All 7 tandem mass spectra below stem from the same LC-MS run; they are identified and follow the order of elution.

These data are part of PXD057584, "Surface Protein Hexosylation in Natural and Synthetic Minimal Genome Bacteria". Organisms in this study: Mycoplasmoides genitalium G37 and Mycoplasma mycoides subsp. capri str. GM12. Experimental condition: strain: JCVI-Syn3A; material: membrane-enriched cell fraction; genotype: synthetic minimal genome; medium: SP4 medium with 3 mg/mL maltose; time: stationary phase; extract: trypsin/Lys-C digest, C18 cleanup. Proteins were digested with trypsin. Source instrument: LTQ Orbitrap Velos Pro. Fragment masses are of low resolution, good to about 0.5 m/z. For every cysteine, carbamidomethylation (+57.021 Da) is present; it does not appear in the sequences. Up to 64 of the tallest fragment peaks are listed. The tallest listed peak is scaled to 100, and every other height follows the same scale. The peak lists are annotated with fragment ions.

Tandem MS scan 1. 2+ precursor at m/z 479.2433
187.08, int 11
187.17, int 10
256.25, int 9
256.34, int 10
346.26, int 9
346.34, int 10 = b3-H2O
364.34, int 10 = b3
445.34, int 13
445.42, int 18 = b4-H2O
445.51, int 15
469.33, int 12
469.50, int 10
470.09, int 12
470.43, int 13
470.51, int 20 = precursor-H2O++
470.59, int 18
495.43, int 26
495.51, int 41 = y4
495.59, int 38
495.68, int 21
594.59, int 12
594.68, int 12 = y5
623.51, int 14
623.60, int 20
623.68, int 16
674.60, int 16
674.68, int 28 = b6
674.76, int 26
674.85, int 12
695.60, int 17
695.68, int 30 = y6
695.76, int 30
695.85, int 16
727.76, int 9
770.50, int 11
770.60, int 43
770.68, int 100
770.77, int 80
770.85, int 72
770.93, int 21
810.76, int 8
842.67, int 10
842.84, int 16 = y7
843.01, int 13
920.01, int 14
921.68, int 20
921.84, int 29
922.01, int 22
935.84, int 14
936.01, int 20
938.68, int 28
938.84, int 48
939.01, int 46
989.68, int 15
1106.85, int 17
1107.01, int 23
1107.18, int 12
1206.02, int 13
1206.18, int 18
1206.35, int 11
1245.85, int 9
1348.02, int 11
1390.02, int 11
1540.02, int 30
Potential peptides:
#1 DFTVPNHK	90%

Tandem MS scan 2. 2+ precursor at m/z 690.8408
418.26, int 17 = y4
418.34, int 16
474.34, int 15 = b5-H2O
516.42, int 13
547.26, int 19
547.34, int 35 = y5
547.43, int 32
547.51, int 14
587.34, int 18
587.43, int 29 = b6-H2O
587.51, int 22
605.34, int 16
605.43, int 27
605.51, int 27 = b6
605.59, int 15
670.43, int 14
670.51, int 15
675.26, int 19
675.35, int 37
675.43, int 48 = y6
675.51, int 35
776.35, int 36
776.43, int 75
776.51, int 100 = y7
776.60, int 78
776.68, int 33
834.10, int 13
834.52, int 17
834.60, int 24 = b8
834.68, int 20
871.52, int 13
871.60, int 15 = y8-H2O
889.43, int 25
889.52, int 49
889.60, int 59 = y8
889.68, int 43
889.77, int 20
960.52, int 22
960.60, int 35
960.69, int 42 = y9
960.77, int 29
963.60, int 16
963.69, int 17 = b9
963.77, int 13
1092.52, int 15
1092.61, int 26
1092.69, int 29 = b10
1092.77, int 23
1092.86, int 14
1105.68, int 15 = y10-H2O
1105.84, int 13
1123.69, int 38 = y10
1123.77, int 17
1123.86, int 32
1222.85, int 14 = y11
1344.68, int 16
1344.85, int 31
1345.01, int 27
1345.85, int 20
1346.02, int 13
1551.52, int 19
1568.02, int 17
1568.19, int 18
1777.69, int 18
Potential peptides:
#1 ASVYALTQEEGGR	90%

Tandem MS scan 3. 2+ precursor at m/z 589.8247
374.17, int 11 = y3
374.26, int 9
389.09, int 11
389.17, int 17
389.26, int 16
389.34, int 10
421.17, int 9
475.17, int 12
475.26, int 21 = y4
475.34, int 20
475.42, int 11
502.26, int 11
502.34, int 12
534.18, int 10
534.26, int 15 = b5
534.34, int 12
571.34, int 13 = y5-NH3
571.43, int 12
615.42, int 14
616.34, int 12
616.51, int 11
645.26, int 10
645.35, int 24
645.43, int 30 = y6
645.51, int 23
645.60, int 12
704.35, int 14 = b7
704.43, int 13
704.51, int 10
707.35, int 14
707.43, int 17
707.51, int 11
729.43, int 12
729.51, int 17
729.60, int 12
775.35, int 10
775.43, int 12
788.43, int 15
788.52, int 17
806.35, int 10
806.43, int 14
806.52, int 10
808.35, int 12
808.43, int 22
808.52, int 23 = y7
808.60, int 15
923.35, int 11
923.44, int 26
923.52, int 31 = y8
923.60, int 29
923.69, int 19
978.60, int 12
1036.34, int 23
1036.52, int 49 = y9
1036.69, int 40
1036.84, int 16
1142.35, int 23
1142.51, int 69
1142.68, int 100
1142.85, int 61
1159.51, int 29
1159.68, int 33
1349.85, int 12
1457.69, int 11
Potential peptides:
#1 AAIDYGITNIK	90%

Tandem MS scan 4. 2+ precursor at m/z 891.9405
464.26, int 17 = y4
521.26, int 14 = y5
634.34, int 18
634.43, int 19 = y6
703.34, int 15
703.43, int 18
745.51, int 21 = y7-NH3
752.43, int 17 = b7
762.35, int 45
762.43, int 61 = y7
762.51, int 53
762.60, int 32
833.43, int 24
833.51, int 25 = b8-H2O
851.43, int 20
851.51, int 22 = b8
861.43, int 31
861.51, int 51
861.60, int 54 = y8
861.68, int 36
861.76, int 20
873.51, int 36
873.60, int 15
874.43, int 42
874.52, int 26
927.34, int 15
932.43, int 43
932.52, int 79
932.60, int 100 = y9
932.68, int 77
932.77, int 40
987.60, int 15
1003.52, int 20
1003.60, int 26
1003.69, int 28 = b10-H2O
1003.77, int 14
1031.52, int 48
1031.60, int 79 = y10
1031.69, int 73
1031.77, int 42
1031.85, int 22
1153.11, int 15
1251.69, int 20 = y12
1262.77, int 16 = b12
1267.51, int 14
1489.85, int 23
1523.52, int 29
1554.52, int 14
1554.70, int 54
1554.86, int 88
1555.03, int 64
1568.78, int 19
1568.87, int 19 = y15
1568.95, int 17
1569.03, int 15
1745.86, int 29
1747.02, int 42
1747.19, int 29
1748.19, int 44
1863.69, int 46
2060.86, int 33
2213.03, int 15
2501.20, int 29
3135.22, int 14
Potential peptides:
#1 TIDSDGYVAVQLGTTDK	99%

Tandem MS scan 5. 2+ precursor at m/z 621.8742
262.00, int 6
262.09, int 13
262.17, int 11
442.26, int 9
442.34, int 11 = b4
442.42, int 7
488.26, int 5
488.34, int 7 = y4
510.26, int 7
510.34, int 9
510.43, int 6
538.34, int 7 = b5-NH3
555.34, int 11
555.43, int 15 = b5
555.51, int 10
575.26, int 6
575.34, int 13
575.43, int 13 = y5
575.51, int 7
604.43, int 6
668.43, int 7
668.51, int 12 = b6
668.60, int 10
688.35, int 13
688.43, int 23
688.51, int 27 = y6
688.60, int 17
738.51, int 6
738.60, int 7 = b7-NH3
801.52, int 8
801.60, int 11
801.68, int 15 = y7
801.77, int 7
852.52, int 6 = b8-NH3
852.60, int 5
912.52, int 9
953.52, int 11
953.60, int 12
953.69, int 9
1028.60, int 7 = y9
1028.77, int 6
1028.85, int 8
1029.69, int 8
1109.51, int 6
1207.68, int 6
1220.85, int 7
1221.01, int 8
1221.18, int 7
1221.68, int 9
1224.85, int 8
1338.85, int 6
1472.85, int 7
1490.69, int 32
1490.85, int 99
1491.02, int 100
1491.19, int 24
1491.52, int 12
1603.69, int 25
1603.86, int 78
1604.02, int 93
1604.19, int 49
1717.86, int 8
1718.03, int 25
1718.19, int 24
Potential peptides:
#1 ITNLIISNLNK	90%

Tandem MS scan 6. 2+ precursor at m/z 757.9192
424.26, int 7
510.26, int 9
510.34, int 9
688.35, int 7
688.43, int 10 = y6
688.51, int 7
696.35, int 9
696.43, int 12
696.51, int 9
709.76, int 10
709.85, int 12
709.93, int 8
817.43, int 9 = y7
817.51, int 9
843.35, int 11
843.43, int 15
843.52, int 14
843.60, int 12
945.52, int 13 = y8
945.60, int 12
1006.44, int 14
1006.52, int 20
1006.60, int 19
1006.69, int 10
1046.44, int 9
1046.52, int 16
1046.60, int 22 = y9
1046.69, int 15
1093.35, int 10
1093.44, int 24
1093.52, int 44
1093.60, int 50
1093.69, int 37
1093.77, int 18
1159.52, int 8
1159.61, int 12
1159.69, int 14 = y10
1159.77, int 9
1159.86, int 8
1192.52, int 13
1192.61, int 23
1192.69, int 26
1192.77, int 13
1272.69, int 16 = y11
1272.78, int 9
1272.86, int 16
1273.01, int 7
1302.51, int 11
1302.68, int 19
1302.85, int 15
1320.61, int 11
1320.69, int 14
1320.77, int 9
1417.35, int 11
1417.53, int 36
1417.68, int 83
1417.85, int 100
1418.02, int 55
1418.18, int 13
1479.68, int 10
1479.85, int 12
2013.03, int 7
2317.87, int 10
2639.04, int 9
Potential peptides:
#1 EIILTQEGLEELK	90%

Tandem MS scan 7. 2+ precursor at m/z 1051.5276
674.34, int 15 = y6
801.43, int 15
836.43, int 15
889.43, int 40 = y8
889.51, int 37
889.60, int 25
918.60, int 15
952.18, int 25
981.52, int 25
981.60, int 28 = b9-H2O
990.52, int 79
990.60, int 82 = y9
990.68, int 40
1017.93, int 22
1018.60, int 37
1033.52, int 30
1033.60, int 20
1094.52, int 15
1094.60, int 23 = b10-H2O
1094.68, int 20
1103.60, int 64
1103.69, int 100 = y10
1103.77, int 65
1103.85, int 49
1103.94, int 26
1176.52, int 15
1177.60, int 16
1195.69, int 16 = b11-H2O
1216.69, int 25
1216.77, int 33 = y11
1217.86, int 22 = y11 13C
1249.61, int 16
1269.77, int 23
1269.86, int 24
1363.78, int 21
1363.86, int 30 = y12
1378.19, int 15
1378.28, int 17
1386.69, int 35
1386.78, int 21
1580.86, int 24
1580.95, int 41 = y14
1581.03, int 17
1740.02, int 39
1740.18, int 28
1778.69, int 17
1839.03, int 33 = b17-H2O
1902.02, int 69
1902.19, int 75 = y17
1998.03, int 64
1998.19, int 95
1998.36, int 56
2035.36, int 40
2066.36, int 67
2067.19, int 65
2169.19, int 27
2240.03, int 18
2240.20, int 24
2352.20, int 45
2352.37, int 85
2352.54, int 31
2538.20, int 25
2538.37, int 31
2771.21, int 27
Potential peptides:
#1 VTYGTGCFILTNTGEEIVK	90%